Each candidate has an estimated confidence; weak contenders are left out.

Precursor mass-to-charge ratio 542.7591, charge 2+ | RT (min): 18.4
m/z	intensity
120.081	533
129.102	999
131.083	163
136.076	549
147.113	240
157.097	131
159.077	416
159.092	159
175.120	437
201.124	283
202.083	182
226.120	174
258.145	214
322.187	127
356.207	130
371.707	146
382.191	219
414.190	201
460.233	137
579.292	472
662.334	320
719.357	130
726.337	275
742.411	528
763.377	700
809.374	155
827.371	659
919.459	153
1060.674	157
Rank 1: TGVTM[+15.9949]EQFR (high, 99%)
Molecular formula: C45H73N13O16S | Theoretical neutral mass: 1083.5019 Da | Precursor mass error: +1.6 ppm | Matched intensity: 68% | Measured neutral mass: 1083.504 Da
Annotation:
120.081	imm(F)
129.102	GV-CO internal
131.083	a2
157.097	GV internal
159.077	b2
175.120	y1
201.124	VT internal
258.145	b3
322.187	y2
382.191	y6-CH4SO++
414.190	y6++
579.292	y4
726.337	y5
763.377	y6-CH4SO
809.374	y6-H2O
827.371	y6
919.459	y8-CH4SO

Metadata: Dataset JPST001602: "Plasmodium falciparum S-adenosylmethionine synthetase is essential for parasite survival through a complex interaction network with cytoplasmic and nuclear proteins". Recorded for this sample: organism: Plasmodium falciparum; strain: NF54; extract: streptavidin pull-down of biotinylated proteins; method: nanoLC-MS/MS Orbitrap Exploris 480 DDA positive mode. Proteins were subjected to digestion with trypsin. The experiment used HCD for fragmentation.